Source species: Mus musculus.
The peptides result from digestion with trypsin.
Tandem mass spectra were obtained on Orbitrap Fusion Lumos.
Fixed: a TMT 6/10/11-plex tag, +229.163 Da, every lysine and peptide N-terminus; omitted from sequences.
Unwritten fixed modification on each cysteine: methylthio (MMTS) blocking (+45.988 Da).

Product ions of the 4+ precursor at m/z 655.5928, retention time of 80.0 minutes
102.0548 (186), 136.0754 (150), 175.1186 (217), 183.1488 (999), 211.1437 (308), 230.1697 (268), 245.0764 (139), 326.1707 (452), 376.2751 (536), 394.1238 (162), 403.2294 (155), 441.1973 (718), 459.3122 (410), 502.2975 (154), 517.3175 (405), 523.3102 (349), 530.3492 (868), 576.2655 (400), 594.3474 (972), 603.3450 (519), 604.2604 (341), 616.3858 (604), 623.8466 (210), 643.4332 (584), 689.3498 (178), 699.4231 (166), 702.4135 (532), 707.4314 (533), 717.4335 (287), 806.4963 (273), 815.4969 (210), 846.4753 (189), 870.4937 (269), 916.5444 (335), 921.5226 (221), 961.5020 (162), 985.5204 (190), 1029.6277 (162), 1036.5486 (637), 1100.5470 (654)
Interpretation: LSSVTEDEDQDAALTIVTVLDR (very strong)
Modified residues: only the fixed ones
Chemical formula: C108[13C]4H188N27[15N]O43
Share of listed intensity explained: 30%
Cleavages seen: 13 of 21
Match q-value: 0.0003
Protein match: Caveolae-associated protein 4 (Cavin4, A2AMM0)
Location: 18-39
Protein's organism: Mus musculus
Neutral mass: 2618.342 Da
Residues the ladder does not order: L1-S3, E8-A13, L20-D21
Ion assignments:
175.1186	y1 +R
403.2294	y3 +LD
502.2975	y4 +V
603.3450	y5 +T
702.4135	y6 +V
815.4969	y7 +I
916.5444	y8 +T
1029.6277	y9 +L
517.3175	b3 +LSS
616.3858	b4 +V
717.4335	b5 +T
846.4753	b6 +E
961.5020	b7 +D
699.4231	b5-H2O
102.0548	immonium E
230.1697	whole tag